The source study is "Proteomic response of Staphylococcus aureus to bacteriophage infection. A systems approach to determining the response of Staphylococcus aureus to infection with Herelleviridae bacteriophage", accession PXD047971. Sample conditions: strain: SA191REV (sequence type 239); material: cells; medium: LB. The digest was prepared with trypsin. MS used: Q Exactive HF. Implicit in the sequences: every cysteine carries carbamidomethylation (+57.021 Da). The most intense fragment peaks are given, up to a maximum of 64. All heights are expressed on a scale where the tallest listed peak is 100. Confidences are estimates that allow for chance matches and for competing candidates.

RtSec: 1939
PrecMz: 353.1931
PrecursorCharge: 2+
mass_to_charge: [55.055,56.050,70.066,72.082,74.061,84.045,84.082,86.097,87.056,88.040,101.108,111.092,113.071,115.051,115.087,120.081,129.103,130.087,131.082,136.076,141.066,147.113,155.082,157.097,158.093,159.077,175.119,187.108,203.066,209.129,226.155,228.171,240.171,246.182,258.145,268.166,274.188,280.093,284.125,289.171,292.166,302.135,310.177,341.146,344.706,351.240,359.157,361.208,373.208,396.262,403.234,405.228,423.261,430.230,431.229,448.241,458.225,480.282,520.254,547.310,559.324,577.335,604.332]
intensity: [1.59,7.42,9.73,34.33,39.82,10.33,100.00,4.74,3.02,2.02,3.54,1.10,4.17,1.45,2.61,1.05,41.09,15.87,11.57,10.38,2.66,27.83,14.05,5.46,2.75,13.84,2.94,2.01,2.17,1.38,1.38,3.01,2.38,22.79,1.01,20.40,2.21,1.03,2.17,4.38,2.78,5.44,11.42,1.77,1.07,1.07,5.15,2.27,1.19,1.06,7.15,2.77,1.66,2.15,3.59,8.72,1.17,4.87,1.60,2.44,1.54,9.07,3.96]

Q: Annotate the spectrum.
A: 147.113 y1 +K, 246.182 y2 +V, 361.208 y3 +D, 448.241 y4 +S, 547.310 y5 +V, 604.332 y6 +G, 159.077 b2 +TG, 258.145 b3 +V, 129.103 y1-H2O, 130.087 y1-NH3, 228.171 y2-H2O, 430.230 y4-H2O, 141.066 b2-H2O, 74.061 a1, 131.082 a2, 284.125 int(VSD-H2O), 302.135 int(VSD), 359.157 int(GVSD), 72.082 imm(V), 84.082 imm(K-NH3), 88.040 imm(D), 101.108 imm(K)

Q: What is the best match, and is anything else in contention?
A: TGVSDVK
Estimated confidence: almost certain

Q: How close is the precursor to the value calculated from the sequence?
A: Since the calculated m/z is 353.1925, the error works out to +1.7 ppm.

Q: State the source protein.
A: Aspartyl/glutamyl-tRNA(Asn/Gln) amidotransferase subunit B (gatB, Q9RF06), residues 177 to 183.

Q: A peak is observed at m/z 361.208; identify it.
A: Ion: y3. m/z: 361.208. Corresponds to the last 3 residues (DVK), charge 1+.